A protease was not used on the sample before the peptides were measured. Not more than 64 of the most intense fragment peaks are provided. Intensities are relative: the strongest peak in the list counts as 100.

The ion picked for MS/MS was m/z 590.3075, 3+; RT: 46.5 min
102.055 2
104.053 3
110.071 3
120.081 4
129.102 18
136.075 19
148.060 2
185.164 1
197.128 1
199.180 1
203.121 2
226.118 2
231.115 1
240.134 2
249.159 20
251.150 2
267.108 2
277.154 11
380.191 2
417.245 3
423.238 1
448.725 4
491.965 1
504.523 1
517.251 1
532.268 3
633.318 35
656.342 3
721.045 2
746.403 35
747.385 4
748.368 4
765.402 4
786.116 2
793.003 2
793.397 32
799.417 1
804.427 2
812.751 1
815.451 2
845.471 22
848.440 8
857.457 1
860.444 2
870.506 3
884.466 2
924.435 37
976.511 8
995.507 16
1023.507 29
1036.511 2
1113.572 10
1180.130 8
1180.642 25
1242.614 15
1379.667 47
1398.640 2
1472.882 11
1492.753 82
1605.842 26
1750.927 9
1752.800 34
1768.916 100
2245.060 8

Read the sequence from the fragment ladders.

The neutral mass is 1767.901 Da for the 3+ precursor at m/z 590.3075.

The y ladder begins at 19.018 (water plus a proton) and is read from the C-terminus:
y1 148.060: +129.042 = E
y3 417.245: +269.185 = possibly L/I + R
y4 532.268: +115.023 = D
y5 633.318: +101.050 = T
y6 746.403: +113.085 = L/I
y7 845.471: +99.068 = V
y8 976.511: +131.040 = M
y9 1113.572: +137.061 = H
y10 1242.614: +129.042 = E
y11 1379.667: +137.053 = H
y12 1492.753: +113.086 = L/I
y13 1605.842: +113.089 = L/I
Intact peptide (MH+) less the final y ion: 163.07 = Y

b ladder from the N-terminus, baseline proton = 1.007:
b2 277.154: +276.147 = possibly L/I + Y
b 656.342: +379.188 = a gap (residues unknown)
b 793.397: +137.055 = H
b 924.435: +131.038 = M
b 1023.507: +99.072 = V

Putting the steps together: YLLHEHMVLTD<gap 269.185>E. This is not a full sequence. Any L could be I.

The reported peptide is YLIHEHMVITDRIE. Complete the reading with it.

269.185 Da is RI, whose residues add up to 269.185.
The peptide's calculated mass is 1767.898 Da.

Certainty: near certain
Assignments:
ion	m/z
y1	148.060
y3	417.245
y4	532.268
y5	633.318
y6	746.403
y7	845.471
y7(2+)	423.238
y8	976.511
y9	1113.572
y10	1242.614
y11	1379.667
y12	1492.753
y13	1605.842
b2	277.154
b5	656.342
b6	793.397
b7	924.435
b8	1023.507
a2	249.159
a6	765.402
a8	995.507
internal MV-CO	203.121
internal MV	231.115
internal IH	251.150
internal HE	267.108
internal IHE	380.191
internal IHEH	517.251
imm. E	102.055
imm. M	104.053
imm. H	110.071
imm. Y	136.075